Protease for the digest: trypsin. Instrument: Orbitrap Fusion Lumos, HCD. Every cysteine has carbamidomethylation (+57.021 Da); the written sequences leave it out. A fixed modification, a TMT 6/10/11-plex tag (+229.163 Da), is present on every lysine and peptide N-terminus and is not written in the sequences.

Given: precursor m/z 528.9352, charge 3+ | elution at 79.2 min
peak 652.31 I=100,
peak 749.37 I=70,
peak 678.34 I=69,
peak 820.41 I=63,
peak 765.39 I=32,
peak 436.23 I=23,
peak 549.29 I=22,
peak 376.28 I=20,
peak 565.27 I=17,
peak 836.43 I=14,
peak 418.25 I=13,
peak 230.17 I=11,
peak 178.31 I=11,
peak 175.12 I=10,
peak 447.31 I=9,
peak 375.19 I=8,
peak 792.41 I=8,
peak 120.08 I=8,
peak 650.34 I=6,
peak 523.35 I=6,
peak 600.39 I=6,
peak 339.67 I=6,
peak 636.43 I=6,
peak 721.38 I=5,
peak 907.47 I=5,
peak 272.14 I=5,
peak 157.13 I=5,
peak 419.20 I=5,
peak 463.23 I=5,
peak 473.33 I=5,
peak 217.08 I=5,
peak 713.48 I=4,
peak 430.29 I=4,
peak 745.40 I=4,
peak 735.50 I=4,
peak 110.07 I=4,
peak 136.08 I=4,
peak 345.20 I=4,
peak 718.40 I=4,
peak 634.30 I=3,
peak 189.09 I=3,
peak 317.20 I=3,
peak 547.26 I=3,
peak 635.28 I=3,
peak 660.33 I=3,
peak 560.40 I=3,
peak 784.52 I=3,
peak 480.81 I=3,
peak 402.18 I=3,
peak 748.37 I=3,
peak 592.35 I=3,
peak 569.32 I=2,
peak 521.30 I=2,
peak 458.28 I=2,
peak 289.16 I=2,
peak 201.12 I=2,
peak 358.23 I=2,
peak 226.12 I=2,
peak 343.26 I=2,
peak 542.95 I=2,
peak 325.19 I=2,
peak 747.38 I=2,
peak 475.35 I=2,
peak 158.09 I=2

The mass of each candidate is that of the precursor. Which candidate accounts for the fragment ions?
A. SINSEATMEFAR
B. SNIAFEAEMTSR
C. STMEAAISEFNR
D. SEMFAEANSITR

(C)

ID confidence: near certain
Interpreted peaks:
ion	m/z
imm(F)	120.08
y1-NH3	158.09
y1	175.12
internal SE-CO	189.09
internal IS	201.12
internal SE	217.08
intact tag	230.17
y2-NH3	272.14
y2	289.16
b1	317.20
b2	418.25
y3-NH3	419.20
y3	436.23
a3	521.30
y4-H2O	547.26
b3	549.29
y4	565.27
y5-H2O	634.30
y5-NH3	635.28
a4	650.34
y5	652.31
b4	678.34
a5	721.38
y6-H2O	747.38
y6-NH3	748.37
b5	749.37
y6	765.39
a6	792.41
b6	820.41
y7	836.43
y8	907.47
Probable co-eluting peptide: TGVLLANELAK, charge 3, m/z 529.67; its peaks: y1 376.28, y2 447.31, y3 560.40, b4 600.39, b5 713.48, b6 784.52